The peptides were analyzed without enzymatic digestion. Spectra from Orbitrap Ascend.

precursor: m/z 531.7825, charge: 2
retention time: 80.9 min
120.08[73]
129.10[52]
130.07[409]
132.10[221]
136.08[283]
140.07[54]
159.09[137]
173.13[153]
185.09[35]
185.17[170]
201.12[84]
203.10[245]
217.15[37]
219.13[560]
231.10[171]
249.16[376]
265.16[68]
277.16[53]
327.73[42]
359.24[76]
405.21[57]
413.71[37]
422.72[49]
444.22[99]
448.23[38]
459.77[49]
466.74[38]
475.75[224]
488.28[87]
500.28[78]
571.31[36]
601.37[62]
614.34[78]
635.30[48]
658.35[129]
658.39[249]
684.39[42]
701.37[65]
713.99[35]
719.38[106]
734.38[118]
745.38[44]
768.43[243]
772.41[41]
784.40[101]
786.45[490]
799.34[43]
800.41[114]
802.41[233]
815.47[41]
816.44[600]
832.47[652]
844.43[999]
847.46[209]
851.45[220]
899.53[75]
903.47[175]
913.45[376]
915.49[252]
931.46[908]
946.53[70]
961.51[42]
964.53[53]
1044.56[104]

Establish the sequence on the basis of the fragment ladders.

The precursor m/z of 531.7825 at charge 2+ translates to a neutral mass of 1061.550 Da.

y series, C-terminal end first, starting from the mass of water plus a proton (19.018):
y1 132.10: +113.08 = L/I
y2 219.13: +87.03 = S
y3 405.21: +186.08 = W
y? 719.38: +314.17 = a gap that may be K + W (this step gives no order)
y? 832.47: +113.09 = L/I
y? 961.51: +129.04 = E
From the end of the y ladder to the whole peptide (MH+): 101.05 = T

Series: b; read from: N-terminus; start: a proton (1.007):
b2 231.10: +230.09 = a gap that may be E + T, or M + V (this step gives no order)
b4 500.28: +269.18 = a gap that may be L/I + R (this step gives no order)
b6 658.35: +158.07 = a gap that may be A + S, or G + T (this step gives no order)
b7 844.43: +186.08 = W
b8 931.46: +87.03 = S
Delta mass, final b ion to full peptide (MH+ minus water): 113.09 = L/I

Between the cleavages of b 500.28 and y 719.38, by the precursor mass: 156.09 = R

Combined: TELR<158.07>WSL. These steps give only the mass of each gap. Leu and Ile weigh the same, so both are written L.

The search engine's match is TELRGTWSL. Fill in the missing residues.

Gap 158.07 -> GT (158.069)
Peptide mass: 1061.551 Da (calculated).

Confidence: secure, 99%
Interpreted peaks: {"b7": 844.43, "b8": 931.46, "y7": 832.47, "a7": 816.44, "y2": 219.13, "b8-H2O": 913.45, "a2": 203.10, "y1": 132.10, "a8": 903.47, "b2": 231.10, "immonium W": 159.09, "b6": 658.35, "y6": 719.38, "y2-H2O": 201.12, "b4": 500.28, "y6-H2O": 701.37, "y3": 405.21, "b7++": 422.72, "y8": 961.51, "b7-H2O++": 413.71}
Probable second peptide in the scan: VLDDKLYVV, 2+, precursor 532.31. Ions: y2 217.15, b5 571.31, b6 684.39, b7 847.46, y7 851.45, b8 946.53, y8 964.53